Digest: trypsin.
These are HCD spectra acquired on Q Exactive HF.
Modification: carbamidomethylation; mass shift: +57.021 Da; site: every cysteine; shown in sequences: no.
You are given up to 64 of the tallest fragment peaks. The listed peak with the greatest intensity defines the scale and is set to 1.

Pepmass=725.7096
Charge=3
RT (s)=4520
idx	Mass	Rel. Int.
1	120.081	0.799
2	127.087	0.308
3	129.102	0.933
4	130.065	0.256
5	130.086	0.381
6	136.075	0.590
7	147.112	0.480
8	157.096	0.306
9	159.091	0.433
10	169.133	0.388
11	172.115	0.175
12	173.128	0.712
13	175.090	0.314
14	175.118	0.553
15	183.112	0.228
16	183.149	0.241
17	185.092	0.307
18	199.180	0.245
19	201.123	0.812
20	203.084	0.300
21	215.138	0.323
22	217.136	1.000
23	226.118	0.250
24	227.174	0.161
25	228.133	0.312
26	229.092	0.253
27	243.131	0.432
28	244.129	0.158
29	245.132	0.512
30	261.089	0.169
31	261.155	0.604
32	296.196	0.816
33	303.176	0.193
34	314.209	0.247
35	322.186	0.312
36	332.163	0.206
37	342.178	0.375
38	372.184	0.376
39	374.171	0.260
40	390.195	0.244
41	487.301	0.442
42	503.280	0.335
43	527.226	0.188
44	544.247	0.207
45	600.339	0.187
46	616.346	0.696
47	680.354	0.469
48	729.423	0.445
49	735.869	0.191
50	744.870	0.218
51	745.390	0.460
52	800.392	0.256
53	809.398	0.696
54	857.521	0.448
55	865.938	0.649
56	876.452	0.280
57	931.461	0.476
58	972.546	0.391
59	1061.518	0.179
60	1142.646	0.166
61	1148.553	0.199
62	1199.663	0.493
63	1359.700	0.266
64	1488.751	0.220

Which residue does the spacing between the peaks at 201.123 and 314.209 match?
Between the peaks lies a gap of 113.086, matching leucine or isoleucine (L/I), for which the residue mass is 113.084.

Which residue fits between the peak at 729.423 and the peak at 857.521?
The residue matching the gap of 128.098 is lysine (K), residue mass 128.095.

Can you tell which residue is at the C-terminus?
Arginine, i.e. R.

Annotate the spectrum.
y1 at 175.118, y2 at 303.176, y4 at 487.301, y5 at 616.346, y6 at 729.423, y7 at 857.521, y8 at 972.546, y10 at 1142.646, y11 at 1199.663, y11++ at 600.339, y12 at 1359.700, y12++ at 680.354, y13 at 1488.751, y13++ at 744.870, y14++ at 809.398, y15++ at 865.938, y16++ at 931.461, b2 at 201.123, b3 at 314.209, y13-H2O++ at 735.869, y14-H2O++ at 800.392, b2-H2O at 183.112, b3-H2O at 296.196, a2 at 173.128, int IE-CO at 215.138, int IM-CO at 217.136, int GGL at 228.133, int IE at 243.131, int DK at 244.129, int IM at 245.132, int SIM at 332.163, int MIE at 374.171

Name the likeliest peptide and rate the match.
LSIMIEECGGLDKIEALQR (99%)

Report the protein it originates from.
Importin subunit alpha-1 (Kpna2, P52293), residues 460 to 478.

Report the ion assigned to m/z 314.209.
Ion: b3. m/z: 314.209. Corresponds to the first 3 residues (LSI), charge 1+.

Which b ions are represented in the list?
b2 and b3.

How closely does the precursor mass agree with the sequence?
Theoretical m/z 725.7098; mass error -0.3 ppm.